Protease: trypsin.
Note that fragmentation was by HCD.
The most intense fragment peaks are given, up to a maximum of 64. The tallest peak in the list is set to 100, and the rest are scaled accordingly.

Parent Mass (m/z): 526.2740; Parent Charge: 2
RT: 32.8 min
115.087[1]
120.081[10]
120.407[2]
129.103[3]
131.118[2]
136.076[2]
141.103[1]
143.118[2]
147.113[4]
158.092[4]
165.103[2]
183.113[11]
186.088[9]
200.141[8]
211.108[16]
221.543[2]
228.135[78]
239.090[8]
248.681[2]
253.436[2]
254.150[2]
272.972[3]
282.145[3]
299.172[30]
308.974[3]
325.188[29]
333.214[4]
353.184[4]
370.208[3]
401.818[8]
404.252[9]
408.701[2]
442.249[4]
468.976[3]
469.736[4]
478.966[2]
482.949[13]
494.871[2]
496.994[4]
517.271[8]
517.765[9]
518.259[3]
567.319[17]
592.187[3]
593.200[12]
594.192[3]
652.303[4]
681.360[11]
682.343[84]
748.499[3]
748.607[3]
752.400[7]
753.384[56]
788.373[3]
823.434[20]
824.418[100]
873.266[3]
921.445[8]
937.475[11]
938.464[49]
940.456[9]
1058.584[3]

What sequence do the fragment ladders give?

A precursor at m/z 526.2740 with charge 2+ means a neutral mass of 1050.533 Da.

For the y series, read from the C-terminus and start from water plus a proton (19.018):
y1 147.113: +128.095 = K
y3 333.214: +186.101 = a gap (could be S + V, in either order)
y4 404.252: +71.038 = A
y5 567.319: +163.067 = Y
y6 682.343: +115.024 = a mass that would fit D
y7 753.384: +71.041 = A
y8 824.418: +71.034 = A
y9 938.464: +114.046 = N
The last y ion falls 113.08 short of MH+, which corresponds to L/I

Reading the b ions from the N-terminus, with a proton (1.007) as the start:
b2 228.135: +227.128 = a gap (could be A + R, or L/I + N, or Q + V, in either order)
b3 299.172: +71.037 = A
b4 370.208: +71.036 = A

What the steps support is LNAA[gap 115.024]YA[gap 186.101]K; they leave the rest open. Leu and Ile weigh the same, so both are written L.

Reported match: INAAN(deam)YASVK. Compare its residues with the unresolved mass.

- N(deam): calculated 115.027, observed 115.024
- SV: calculated 186.100, observed 186.101
The whole peptide comes to 1050.535 Da, against 1050.533 measured.

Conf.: 99%
Matched peaks:
147.113  y1
333.214  y3
404.252  y4
567.319  y5
682.343  y6
753.384  y7
824.418  y8
938.464  y9
469.736  y9 2+
228.135  b2
299.172  b3
370.208  b4
129.103  y1-H2O
921.445  y9-NH3
211.108  b2-NH3
282.145  b3-NH3
353.184  b4-NH3
200.141  a2
517.271  precursor-H2O 2+
517.765  precursor-NH3 2+
158.092  internal-NA-CO
186.088  internal-NA
136.076  immonium Y